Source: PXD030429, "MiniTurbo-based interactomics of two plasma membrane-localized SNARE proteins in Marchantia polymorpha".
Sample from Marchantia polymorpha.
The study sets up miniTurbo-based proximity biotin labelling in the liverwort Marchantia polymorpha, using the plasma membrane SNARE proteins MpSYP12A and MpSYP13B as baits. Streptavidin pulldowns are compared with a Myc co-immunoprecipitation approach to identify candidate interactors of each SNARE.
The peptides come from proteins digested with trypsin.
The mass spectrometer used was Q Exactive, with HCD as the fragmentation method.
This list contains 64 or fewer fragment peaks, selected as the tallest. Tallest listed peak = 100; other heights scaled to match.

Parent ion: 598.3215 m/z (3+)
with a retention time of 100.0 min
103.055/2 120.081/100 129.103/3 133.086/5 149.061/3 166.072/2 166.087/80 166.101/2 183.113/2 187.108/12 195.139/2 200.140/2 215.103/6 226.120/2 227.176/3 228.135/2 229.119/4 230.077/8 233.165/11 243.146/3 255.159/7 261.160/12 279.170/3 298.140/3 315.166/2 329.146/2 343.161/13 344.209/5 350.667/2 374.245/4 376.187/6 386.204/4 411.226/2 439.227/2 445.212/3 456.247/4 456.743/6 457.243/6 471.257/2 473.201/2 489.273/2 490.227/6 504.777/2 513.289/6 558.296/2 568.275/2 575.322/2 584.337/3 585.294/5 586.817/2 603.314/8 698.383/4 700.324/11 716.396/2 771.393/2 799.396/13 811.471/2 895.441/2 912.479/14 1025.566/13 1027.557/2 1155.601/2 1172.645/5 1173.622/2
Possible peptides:
* DVNKQDVLLFIDNIF: 0.99
Modifications: none
Molecular formula: C83H129N19O25
Calculated monoisotopic mass: 1791.9407 Da
Error: +1.1 ppm
Cleavages seen: 11 of 14
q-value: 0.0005
Source protein: ATP synthase subunit beta, chloroplastic (atpB, P06284)
Residues: 260-274
Measured neutral mass: 1791.943 Da
Cleavage: one end was not made by the enzyme
Residues whose order the peaks leave open: D1-V2, I11-N13
Fragment assignments: y1+ at 166.09, y2+ at 279.17, b2+ at 215.10, b3+ at 329.15, b4+ at 457.24, b5+ at 585.29, b6+ at 700.32, b6++ at 350.67, b7+ at 799.40, b8+ at 912.48, b8++ at 456.74, b9+ at 1025.57, b9++ at 513.29, b10+ at 1172.65, b10++ at 586.82, y2-H2O+ at 261.16, y3-NH3+ at 376.19, y4-H2O+ at 490.23, y5-H2O+ at 603.31, b4-H2O+ at 439.23, b5-NH3+ at 568.28, b8-NH3+ at 895.44, b9-NH3++ at 504.78, b10-NH3+ at 1155.60, a2+ at 187.11, internal NI-CO at 200.14, internal LL at 227.18, internal NI at 228.14, internal ID at 229.12, internal DN at 230.08, internal NK at 243.15, internal QDV at 343.16, internal LLF at 374.25, internal QDVL at 456.25, internal KQDV at 471.26, internal LFID at 489.27, imm(F) at 120.08